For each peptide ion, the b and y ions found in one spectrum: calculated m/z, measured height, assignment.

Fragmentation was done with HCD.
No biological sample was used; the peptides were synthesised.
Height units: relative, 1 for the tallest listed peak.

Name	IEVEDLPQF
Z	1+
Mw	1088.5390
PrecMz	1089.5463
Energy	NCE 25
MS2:
243.13 [0.03] b2
294.14 [0.03] y2
342.20 [0.05] b3
391.20 [1.00] y3
471.24 [0.07] b4
504.28 [0.07] y4
586.27 [0.20] b5
699.36 [0.18] b6
796.41 [0.02] b7
847.42 [0.01] y7
924.47 [0.02] b8

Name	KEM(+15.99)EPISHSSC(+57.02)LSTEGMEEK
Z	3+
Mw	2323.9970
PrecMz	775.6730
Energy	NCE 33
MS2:
147.11 [0.85] y1
258.14 [0.54] b2
276.16 [0.54] y2
405.20 [0.15] y3
484.73 [0.15] b8 2+
528.24 [0.46] b9 2+
534.22 [0.23] b4
536.24 [0.15] y4
571.76 [0.15] b10 2+
593.26 [0.77] y5
651.78 [0.23] b11 2+
722.30 [0.23] y6
744.36 [0.23] b6
791.33 [0.23] y14 2+
831.39 [0.62] b7
895.39 [0.23] b16 2+
896.40 [0.69] y16 2+
910.38 [1.00] y8
1023.47 [0.54] y9
1183.50 [0.23] y10
1270.53 [0.54] y11
1357.56 [0.31] y12

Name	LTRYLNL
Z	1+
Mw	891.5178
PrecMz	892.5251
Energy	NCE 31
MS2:
246.14 [0.05] y2
371.24 [0.22] b3
534.30 [0.04] b4
647.39 [0.07] b5
678.39 [0.06] y5
761.43 [0.20] b6
779.44 [1.00] y6

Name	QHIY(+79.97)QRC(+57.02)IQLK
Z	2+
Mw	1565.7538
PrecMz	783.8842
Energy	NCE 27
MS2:
147.11 [0.20] y1
260.20 [0.56] y2
266.12 [0.53] b2
379.21 [0.46] b3
388.26 [0.51] y3
501.34 [0.13] y4
590.26 [0.10] b8 2+
594.78 [0.19] y8 2+
651.33 [0.59] y9 2+
654.29 [0.24] b9 2+
661.37 [0.15] y5
710.83 [1.00] b10 2+
719.85 [0.75] y10 2+
817.47 [0.19] y6
945.53 [0.33] y7
1179.51 [0.10] b8
1188.56 [0.67] y8
1301.64 [0.76] y9

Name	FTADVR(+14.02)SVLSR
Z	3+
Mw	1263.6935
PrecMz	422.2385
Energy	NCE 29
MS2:
175.12 [0.04] y1
249.12 [0.05] b2
366.23 [0.01] y6 2+
375.24 [0.02] y3
415.76 [1.00] y7 2+
473.28 [0.09] y8 2+
508.80 [0.53] y9 2+
559.32 [0.71] y10 2+
561.34 [0.04] y5

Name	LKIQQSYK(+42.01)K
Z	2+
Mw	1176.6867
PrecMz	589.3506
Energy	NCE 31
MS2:
147.11 [0.23] y1
242.19 [0.44] b2
317.22 [0.35] y2
355.27 [0.22] b3
468.76 [0.03] y7 2+
480.28 [0.16] y3
532.81 [0.44] y8 2+
567.31 [0.28] y4
611.39 [0.03] b5
695.37 [0.21] y5
823.43 [0.34] y6
861.48 [0.06] b7
936.51 [1.00] y7
1031.59 [0.06] b8

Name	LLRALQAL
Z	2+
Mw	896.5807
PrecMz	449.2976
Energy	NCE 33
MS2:
132.10 [0.70] y1
203.14 [0.35] y2
227.18 [0.04] b2
284.20 [0.06] b5 2+
348.23 [0.08] b6 2+
383.28 [0.12] b3
383.75 [0.01] b7 2+
454.31 [0.17] b4
567.40 [0.52] b5
671.42 [0.16] y6
695.46 [1.00] b6
766.49 [0.43] b7
784.50 [0.09] y7

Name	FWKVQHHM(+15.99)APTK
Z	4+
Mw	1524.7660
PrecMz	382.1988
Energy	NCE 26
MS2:
147.11 [0.27] y1
173.11 [0.04] y3 2+
248.16 [0.11] y2
334.15 [0.07] b2
345.21 [0.40] y3
350.68 [0.20] y6 2+
370.85 [0.16] b8 3+
394.53 [0.10] b9 3+
398.21 [0.19] y10 3+
413.72 [0.06] b6 2+
416.25 [0.15] y4
419.21 [0.22] y7 2+
460.24 [1.00] y11 3+
482.25 [0.17] b7 2+
532.77 [0.66] y9 2+
555.77 [0.08] b8 2+
563.29 [0.10] y5
591.29 [0.25] b9 2+
596.82 [0.39] y10 2+
700.34 [0.12] y6
826.44 [0.06] b6
837.40 [0.07] y7

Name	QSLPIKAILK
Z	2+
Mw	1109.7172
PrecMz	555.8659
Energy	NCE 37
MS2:
147.11 [0.61] y1
216.10 [0.40] b2
260.20 [0.36] y2
329.18 [0.26] b3
373.28 [0.12] y3
391.78 [0.50] y7 2+
444.32 [0.30] y4
448.32 [0.04] y8 2+
572.41 [0.40] y5
685.50 [0.18] y6
738.45 [0.04] b7
782.55 [1.00] y7
851.53 [0.03] b8
895.63 [0.14] y8
964.62 [0.01] b9
982.67 [0.07] y9

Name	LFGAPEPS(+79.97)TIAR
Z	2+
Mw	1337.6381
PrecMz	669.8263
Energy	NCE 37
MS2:
175.12 [0.16] y1
246.16 [0.09] y2
261.16 [0.50] b2
318.18 [1.00] b3
359.24 [0.04] y3
362.67 [0.10] y6 2+
389.22 [0.07] b4
460.29 [0.07] y4
475.72 [0.07] y8 2+
724.34 [0.09] y6
950.43 [0.09] y8
1078.49 [0.06] y10

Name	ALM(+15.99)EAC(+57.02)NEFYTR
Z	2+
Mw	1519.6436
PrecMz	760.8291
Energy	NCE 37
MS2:
175.12 [0.46] y1
185.13 [0.56] b2
276.17 [0.38] y2
332.16 [0.29] b3
439.23 [0.43] y3
461.21 [0.11] b4
532.24 [0.03] b5
586.30 [0.67] y4
715.34 [0.30] y5
725.31 [0.01] y11 2+
829.38 [0.50] y6
989.41 [1.00] y7
1060.45 [0.94] y8
1189.49 [0.78] y9
1245.49 [0.03] b10
1336.53 [0.03] y10